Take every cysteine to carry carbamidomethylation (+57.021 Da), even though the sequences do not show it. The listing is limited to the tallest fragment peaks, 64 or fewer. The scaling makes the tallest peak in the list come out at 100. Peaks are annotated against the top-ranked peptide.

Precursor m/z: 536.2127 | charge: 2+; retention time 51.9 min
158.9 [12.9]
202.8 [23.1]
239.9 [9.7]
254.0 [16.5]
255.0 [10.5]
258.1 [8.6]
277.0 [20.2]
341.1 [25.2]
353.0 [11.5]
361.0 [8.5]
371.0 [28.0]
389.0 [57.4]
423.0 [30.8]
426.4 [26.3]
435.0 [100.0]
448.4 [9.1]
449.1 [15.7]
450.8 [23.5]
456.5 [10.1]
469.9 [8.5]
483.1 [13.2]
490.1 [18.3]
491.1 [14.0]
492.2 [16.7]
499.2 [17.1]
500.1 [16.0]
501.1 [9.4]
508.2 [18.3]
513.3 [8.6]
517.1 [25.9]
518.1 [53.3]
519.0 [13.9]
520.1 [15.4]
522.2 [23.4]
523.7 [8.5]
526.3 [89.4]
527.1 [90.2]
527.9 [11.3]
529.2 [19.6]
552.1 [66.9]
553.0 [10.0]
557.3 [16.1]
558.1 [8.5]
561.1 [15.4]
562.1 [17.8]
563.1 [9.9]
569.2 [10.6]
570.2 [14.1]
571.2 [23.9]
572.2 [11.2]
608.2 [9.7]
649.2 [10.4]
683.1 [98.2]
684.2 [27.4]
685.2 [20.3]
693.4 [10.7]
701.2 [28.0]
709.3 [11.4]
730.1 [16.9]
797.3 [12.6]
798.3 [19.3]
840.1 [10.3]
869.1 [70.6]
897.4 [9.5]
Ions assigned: 423.0 (y3); 552.1 (y4); 683.1 (y5); 869.1 (y6); 435.0 (y6++); 202.8 (b2); 389.0 (b3); 520.1 (b4); 371.0 (b3-H2O); 361.0 (a3); 527.1 (p-H2O++); 158.9 (immonium W); 553.0 (y4 isotope); 684.2 (y5 isotope)
Matches:
#1 SDWMEM[Oxidation]EK | very high
PTMs: oxidation on M6; Chemical formula: C44H66N10O17S2; Calculated monoisotopic mass: 1070.4049 Da; Precursor error: +5.6 ppm; Intensity explained: 43%; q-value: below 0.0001; From protein: Peptide chain release factor 3 (prfC, P0A7I6); Position in protein: 57-64; Species: Escherichia coli

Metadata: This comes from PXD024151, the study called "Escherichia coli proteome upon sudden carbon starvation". The sample was obtained from Escherichia coli. The sample: material: cells. Protease used: trypsin. Setup: LTQ Orbitrap Elite, CID. MS2 resolution: low (0.5 m/z tolerance).